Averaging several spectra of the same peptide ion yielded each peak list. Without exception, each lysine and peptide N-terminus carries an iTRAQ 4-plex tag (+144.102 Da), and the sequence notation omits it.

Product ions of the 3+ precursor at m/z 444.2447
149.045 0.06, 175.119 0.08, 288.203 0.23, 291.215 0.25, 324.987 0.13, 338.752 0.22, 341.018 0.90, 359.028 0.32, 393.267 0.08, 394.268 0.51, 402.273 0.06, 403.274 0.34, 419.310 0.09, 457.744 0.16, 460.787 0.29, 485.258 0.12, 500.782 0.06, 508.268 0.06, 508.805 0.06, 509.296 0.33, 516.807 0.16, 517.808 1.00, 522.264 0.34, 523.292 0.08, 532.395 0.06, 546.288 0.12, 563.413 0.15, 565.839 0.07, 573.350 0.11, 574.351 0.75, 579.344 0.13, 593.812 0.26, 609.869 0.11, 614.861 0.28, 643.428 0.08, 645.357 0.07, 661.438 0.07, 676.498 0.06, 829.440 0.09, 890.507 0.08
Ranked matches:
#1 SNRPSVEELR, probability 0.90
Backbone bonds with an ion: 6 of 9
Stretches of unproven order: S1-R3, P4-S5
Assignments: y1 175.119, y2 288.203, y4 546.288, y5 645.357, y7 829.440, b7(2+) 457.744, b8(2+) 522.264, b3-NH3 485.258

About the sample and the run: Organism: Plasmodium falciparum. Ions fragmented via HCD.